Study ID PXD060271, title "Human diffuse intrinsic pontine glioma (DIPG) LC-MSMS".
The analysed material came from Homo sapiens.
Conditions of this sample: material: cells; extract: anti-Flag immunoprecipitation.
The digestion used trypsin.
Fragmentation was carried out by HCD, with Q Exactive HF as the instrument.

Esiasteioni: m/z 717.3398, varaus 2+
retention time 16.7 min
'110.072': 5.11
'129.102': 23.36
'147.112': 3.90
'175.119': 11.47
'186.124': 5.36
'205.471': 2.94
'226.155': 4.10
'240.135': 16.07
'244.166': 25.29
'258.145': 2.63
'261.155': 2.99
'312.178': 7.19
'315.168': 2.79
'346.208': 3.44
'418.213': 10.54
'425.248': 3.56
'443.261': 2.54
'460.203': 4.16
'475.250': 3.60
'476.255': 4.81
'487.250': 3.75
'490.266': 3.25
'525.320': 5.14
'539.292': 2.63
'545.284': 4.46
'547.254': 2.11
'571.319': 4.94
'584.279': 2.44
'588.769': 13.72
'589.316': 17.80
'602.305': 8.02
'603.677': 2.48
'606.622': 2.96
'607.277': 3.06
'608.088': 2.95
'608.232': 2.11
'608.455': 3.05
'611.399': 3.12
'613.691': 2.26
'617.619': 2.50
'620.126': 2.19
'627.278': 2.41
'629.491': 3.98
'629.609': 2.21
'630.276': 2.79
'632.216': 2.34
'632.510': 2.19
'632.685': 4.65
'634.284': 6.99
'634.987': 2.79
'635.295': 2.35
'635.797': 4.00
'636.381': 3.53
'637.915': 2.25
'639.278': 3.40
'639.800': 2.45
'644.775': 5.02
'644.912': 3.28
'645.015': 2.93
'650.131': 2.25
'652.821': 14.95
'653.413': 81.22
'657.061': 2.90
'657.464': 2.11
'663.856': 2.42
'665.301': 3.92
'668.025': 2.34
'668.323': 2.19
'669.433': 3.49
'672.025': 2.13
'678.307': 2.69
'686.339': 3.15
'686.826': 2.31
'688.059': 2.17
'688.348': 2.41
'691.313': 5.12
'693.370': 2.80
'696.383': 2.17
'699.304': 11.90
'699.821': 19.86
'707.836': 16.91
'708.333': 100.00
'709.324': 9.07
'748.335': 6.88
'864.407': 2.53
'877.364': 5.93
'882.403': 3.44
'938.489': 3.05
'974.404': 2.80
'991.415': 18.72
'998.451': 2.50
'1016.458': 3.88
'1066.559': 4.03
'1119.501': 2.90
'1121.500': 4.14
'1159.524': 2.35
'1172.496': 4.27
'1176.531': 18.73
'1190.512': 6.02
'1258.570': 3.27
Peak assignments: 147.11 -> y1 | 244.17 -> y2 | 418.21 -> y3 | 547.25 -> y4 | 634.28 -> y5 | 748.34 -> y6 | 877.36 -> y7 | 991.42 -> y8 | 1119.50 -> y9 | 1176.53 -> y10 | 588.77 -> y10^2+ | 652.82 -> y11^2+ | 258.15 -> b2 | 315.17 -> b3 | 443.26 -> b4 | 686.34 -> b6 | 1016.46 -> b9 | 1190.51 -> b10 | 129.10 -> y1-H2O | 226.16 -> y2-H2O | 240.14 -> b2-H2O | 425.25 -> b4-H2O | 539.29 -> b5-H2O | 998.45 -> b9-H2O | 1172.50 -> b10-H2O | 708.33 -> p-H2O^2+ | 186.12 -> int KG
Interpretation: EKGKNENSEC[+71.0371]PK
Confidence in the match: 0.90
Chemical formula: C57H96N18O23S | Theoretical neutral mass: 1432.6616 Da | Mass error: +2.4 ppm | Intensity explained: 45% | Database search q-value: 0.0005 | From protein: RNA-binding protein 28 (RBM28, Q9NW13) | Residues the ladder does not order: none